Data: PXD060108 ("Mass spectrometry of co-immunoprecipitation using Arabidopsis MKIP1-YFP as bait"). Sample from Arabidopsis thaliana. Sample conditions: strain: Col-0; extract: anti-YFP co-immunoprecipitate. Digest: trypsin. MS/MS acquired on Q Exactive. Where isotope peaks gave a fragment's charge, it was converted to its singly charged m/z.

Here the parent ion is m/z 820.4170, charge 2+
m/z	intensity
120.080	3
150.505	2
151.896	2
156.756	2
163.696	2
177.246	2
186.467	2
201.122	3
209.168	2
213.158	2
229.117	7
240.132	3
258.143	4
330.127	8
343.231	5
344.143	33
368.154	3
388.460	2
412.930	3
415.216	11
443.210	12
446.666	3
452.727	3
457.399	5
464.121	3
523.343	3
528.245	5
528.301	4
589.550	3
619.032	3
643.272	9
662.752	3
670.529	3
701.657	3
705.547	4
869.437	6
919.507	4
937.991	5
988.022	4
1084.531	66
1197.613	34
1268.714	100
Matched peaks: 528.245 = y4, 643.272 = y5, 869.437 = y7, 1084.531 = y10, 1197.613 = y11, 229.117 = b2, 344.143 = b3, 443.210 = b4, 201.122 = a2, 415.216 = a4, 213.158 = internal VL, 240.132 = internal LGS-H2O, 258.143 = internal LGS, 330.127 = internal DDV
Match: IDDVLGSALIDMYSK, probability 0.99
Chemical formula: C72H118N16O25S
Theoretical neutral mass: 1638.8175 Da
Precursor mass error: +1.2 ppm
Neutral mass: 1638.819 Da